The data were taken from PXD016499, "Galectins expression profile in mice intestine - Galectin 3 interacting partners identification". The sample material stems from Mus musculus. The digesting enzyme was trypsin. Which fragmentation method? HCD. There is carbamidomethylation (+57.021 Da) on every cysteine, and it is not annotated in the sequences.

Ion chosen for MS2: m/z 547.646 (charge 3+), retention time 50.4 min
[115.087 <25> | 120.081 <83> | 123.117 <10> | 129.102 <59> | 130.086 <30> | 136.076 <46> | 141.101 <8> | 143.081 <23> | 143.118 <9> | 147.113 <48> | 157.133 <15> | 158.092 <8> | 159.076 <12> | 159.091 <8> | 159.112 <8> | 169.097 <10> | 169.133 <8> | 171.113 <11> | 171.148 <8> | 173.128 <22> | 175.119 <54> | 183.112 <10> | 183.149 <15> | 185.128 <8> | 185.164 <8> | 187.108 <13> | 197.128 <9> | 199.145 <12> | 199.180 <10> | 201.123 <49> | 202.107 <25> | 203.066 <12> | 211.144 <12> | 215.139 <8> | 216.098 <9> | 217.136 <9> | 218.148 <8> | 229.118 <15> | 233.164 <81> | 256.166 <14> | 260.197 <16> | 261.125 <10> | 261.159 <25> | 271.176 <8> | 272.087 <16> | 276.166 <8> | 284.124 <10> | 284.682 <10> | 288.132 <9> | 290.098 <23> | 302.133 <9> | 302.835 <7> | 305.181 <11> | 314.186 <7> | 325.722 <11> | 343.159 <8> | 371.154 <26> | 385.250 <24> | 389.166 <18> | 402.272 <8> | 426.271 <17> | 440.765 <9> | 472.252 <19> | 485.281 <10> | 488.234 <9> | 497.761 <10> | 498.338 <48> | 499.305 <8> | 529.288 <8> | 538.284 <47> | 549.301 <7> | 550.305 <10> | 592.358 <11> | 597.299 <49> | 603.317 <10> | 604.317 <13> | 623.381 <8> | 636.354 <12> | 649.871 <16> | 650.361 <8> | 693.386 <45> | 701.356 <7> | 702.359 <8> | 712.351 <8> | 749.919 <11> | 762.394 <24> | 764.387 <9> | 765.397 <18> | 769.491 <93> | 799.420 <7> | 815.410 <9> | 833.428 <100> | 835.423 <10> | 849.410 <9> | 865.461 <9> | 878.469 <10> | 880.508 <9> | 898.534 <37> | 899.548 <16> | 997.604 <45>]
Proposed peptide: AAISDSVVEPAAKAALK
Estimated confidence: 0.99
Elemental formula: C72H125N19O24; Calculated mass: 1639.9145 Da; Bond coverage: 10 of 16
Peak labels: y8 769.491 | y1-H2O 129.102 | y1 147.113 | y14 2+ 693.386 | y10 997.604 | y9 898.534 | y1-NH3 130.086 | a2 115.087 | y8 2+ 385.250 | b2 143.081 | int. SDS 290.098 | int. SDSV 389.166 | y2 260.197 | y13 2+ 649.871 | int. SDS-H2O 272.087 | b3 256.166 | y12 2+ 592.358 | int. DSV-H2O 284.124 | y9-H2O 2+ 440.765 | int. DSV 302.133 | int. AAK 271.176 | y4 402.272 | y10 2+ 499.305